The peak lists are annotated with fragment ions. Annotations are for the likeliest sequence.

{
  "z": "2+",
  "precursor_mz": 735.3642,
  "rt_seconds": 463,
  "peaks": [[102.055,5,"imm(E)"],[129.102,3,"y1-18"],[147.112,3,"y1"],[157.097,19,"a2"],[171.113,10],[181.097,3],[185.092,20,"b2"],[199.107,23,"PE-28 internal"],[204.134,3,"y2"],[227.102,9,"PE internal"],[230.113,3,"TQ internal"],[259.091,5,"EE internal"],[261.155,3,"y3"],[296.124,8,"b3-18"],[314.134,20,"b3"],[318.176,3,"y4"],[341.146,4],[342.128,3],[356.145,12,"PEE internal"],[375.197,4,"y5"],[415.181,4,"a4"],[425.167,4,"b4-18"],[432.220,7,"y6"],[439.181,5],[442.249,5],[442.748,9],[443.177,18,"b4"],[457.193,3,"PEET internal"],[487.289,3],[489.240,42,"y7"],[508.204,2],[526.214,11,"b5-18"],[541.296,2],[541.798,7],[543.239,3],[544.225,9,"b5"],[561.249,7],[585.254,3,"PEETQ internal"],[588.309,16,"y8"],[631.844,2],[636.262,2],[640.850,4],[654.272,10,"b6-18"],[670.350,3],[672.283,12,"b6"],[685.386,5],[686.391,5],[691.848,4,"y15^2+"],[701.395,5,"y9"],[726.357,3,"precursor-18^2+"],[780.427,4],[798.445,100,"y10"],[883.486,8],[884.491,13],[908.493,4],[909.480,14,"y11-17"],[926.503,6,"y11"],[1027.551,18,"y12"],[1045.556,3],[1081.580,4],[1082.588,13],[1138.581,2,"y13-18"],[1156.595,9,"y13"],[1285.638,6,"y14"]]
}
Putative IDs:
1. SPEETQPLVGGGGGGK - very high
PTMs: none | Formula: C61H100N18O24 | Intensity explained: 77% | Backbone bonds with an ion: 15 of 15 | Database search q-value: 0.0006 | From protein: Uncharacterized protein (DDB_G0271894, Q86I87) | Species: Dictyostelium discoideum | Observed mass: 1468.714 Da | Stretches of unproven order: none
Likely also present: STPTPTPTPTPAATK, 2+, precursor 734.39. Ions: 487.289 y5, 685.386 y7, 883.486 y9, 1081.580 y11

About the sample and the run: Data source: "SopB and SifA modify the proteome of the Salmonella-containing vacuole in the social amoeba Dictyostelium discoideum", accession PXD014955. The study covers Dictyostelium discoideum and Salmonella enterica subsp. enterica serovar Typhimurium str. 14028S. Vacuole-enriched fractions run on NuPAGE 4-12% gel, each lane cut into 10 slices, reduced, alkylated, in-gel trypsin digestion, C18 desalting; nano-LC (EASY-nLC 1000, 15 cm C18, 30 min gradient) on Q Exactive Plus, DDA top-10 HCD. Sample conditions: fraction: gel slice 1. Protein digestion was performed with trypsin. Frag. method: HCD.